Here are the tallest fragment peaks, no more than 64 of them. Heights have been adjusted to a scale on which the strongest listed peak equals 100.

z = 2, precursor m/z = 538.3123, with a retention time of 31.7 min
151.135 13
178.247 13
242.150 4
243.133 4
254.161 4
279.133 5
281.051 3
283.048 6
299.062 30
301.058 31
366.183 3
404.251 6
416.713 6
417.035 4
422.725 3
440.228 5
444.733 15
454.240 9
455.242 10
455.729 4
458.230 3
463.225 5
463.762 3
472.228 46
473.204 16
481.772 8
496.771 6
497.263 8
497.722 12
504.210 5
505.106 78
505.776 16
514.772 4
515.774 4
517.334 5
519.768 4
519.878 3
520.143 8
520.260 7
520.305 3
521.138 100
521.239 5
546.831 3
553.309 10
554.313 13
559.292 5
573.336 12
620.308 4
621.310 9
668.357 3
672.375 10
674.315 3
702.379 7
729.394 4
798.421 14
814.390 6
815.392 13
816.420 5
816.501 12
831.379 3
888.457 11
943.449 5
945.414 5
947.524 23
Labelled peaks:
404.251 y4
517.334 y5
947.524 y9
559.292 b5
672.375 b6
729.394 b7
798.421 b8-H2O
463.762 b9-H2O++
Match: KMAEVIGSKL, probability 90%
Mods: none; Explained intensity: 10%; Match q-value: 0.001; Protein match: Midasin (MDN1, Q9NU22); Location: 592-601; Taxon: Homo sapiens; Order not fixed by the main ion series: M2-V5, S8-L10
Another precursor seems to contribute: RPAEVGGM[Oxidation]QL, 2+, precursor 537.27. Ions: b2 254.161, b4 454.240, y5 521.239, b5 553.309, y6 620.308, b8 814.390

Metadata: In terms of species, the sample is from Homo sapiens. Sample details: material: CD34-enriched hematopoietic progenitor cells from mobilized blood; clinical group: benign (no hematological malignancy); extract: HLA class I peptides (W6/32 immunoaffinity); method: nano-LC-MS/MS, Orbitrap Fusion Lumos, CID, positive. Sample preparation did not include digestion with a protease. The technique used to fragment the peptides was CID.